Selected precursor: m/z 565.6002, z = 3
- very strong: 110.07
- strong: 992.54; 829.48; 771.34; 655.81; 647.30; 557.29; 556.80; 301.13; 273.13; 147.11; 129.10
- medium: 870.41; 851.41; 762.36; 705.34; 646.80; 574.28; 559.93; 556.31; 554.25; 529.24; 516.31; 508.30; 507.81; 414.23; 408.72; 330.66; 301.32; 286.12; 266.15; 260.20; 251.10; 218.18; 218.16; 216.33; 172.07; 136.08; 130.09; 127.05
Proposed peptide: GNNVYCLDRECRPR (confidence 90%)
PTMs: none
Molecular formula: C68H111N25O22S2
Mass error: +0.6 ppm
Bonds covered: 6 of 13
Order not shown by the fragments: G1-N2, C6-D8, R9-E10, C11-R14
Peak identities: [(266.15, "y4++"), (408.72, "y6++"), (574.28, "y9++"), (655.81, "y10++"), (705.34, "y11++"), (762.36, "y12++"), (172.07, "b2"), (286.12, "b3"), (646.80, "y10-H2O++"), (647.30, "y10-NH3++"), (559.93, "parent-NH3+++"), (136.08, "imm(Y)")]
Another precursor seems to contribute: HYLDNQVIK, 2+, precursor 565.31. Ions: y1 147.11, y2 260.20, b2 301.13, b4 529.24, b6 771.34, y7 829.48, b7 870.41, y8 992.54

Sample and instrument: The sample material stems from Mus musculus. Digestion was done with trypsin. Peptides were fragmented with HCD and the spectra were recorded on Q Exactive HF.